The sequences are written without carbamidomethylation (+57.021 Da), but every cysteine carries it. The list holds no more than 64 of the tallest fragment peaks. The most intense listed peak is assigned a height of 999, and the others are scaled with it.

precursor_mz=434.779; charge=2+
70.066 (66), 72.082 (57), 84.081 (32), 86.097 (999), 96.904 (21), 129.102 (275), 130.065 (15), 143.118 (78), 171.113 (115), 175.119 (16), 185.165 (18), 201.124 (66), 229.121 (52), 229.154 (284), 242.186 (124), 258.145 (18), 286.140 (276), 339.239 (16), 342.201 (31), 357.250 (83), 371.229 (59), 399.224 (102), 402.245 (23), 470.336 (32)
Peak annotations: 229.154 [y2 +PL], 357.250 [y3 +K], 470.336 [y4 +L], 171.113 [b2 +LG], 286.140 [b3 +D], 399.224 [b4 +I], 339.239 [y3-18], 143.118 [a2], 258.145 [a3], 371.229 [a4], 201.124 [internal-DI-28], 229.121 [internal-DI], 242.186 [internal-LK], 342.201 [internal-DIL], 70.066 [imm(P)], 84.081 [imm(K-17)], 86.097 [imm(L/I)]
Plausible peptides:
#1 LGDILKPL (confidence 98%)
Modifications: none
Chemical formula: C41H73N9O11
Calculated mass: 867.5430 Da
Cleavages seen: 5 of 7
Protein match: Photosystem II reaction center protein H (psbH, K9VFI1)
Protein positions: 7-14
Observed mass: 867.543 Da
Cleavage: one end was not made by the enzyme
Residues whose order the peaks leave open: L1-G2, P7-L8

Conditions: Protease for the digest: trypsin. Measured on Q Exactive (HCD).